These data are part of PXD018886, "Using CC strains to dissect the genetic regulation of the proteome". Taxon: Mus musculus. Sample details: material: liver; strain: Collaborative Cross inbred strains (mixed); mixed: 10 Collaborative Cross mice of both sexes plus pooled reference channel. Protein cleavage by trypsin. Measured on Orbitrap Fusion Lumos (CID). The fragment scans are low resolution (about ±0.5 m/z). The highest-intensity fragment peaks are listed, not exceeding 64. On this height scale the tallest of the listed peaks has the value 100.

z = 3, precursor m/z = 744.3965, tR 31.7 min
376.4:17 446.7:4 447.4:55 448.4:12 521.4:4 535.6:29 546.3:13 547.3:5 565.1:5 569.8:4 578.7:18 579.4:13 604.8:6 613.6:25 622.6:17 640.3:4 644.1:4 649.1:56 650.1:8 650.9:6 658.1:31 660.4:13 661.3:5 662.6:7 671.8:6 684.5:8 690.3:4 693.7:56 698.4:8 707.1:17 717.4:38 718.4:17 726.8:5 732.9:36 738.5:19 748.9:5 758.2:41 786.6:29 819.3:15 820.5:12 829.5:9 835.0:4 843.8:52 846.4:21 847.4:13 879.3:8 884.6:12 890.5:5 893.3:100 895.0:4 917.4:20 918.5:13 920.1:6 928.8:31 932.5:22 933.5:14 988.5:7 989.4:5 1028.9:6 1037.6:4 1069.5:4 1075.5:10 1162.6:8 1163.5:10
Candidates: {"(tmt)-EMISELHSSAAEGNVAK(tmt)": "confident"}
Modified residues: a TMT 6/10/11-plex tag on the N-terminus and a TMT 6/10/11-plex tag on K17
Precursor mass error: +0.3 ppm
Share of listed intensity explained: 72%
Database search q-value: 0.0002
Source protein: NAD-capped RNA hydrolase NUDT12 (Nudt12, Q9DCN1)
Organism: Mus musculus
Neutral mass: 2230.168 Da
Stretches of unproven order: E1-S4
Assignments: 376.4 y1, 447.4 y2, 448.4 y2 M+1, 546.3 y3, 547.3 y3 M+1, 569.8 b8-H2O++, 578.7 b8++, 622.6 b9++, 658.1 b10++, 660.4 y4, 661.3 y4 M+1, 684.5 b11-H2O++, 690.3 b4, 693.7 b11++, 707.1 y12++, 717.4 y5, 718.4 y5 M+1, 738.5 parent-H2O+++, 748.9 b12-H2O++, 758.2 b12++, 786.6 b13++, 819.3 b5, 829.5 y6-NH3, 843.8 b14++, 846.4 y6, 847.4 y6 M+1, 893.3 b15++, 917.4 y7, 918.5 y7 M+1, 928.8 b16++, 932.5 b6, 933.5 b6 M+1, 988.5 y8, 989.4 y8 M+1, 1069.5 b7, 1075.5 y9, 1162.6 y10